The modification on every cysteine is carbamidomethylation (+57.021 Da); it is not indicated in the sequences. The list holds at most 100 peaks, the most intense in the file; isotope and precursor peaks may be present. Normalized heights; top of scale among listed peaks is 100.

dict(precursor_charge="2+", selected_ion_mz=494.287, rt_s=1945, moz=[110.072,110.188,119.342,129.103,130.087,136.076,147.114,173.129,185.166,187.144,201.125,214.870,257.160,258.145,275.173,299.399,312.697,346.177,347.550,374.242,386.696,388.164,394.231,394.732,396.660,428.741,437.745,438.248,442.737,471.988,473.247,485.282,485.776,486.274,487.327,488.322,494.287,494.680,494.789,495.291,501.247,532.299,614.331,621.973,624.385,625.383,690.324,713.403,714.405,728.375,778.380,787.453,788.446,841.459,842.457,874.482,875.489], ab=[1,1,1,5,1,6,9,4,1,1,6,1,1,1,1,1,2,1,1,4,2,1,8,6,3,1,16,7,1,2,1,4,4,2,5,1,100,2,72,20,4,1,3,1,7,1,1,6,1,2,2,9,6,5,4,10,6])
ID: ISYHLVQK
Certainty: 99%
Runners-up: none found
Elemental formula: C46H74N12O12
Monoisotopic mass: 986.5549 Da
From protein: FAST kinase domain-containing protein 4 (TBRG4, Q969Z0)
Residues: 279-286
Organism: Homo sapiens
Precursor neutral mass: 986.559 Da
Order not fixed by the main ion series: none
Ion assignments: 110.072 immonium H | 129.103 y1-H2O | 130.087 y1-NH3 | 136.076 immonium Y | 147.114 y1 | 173.129 a2 | 201.125 b2 | 257.160 y2-H2O | 258.145 y2-NH3 | 275.173 y2 | 312.697 y5^2+ | 346.177 b3-H2O | 374.242 y3 | 388.164 int(SYH) | 394.231 y6^2+ | 394.732 y6^2+ isotope | 428.741 y7-H2O^2+ | 437.745 y7^2+ | 438.248 y7^2+ isotope | 485.282 precursor-H2O^2+ | 485.776 precursor-NH3^2+ | 486.274 precursor-NH3^2+ isotope | 487.327 y4 | 494.287 precursor^2+ | 494.789 precursor^2+ isotope | 495.291 precursor^2+ 2nd isotope | 501.247 b4 | 614.331 b5 | 624.385 y5 | 625.383 y5 isotope | 713.403 b6 | 714.405 b6 isotope | 787.453 y6 | 841.459 b7 | 842.457 b7 isotope | 874.482 y7 | 875.489 y7 isotope

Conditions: Origin (species): Homo sapiens. Fragmented by HCD.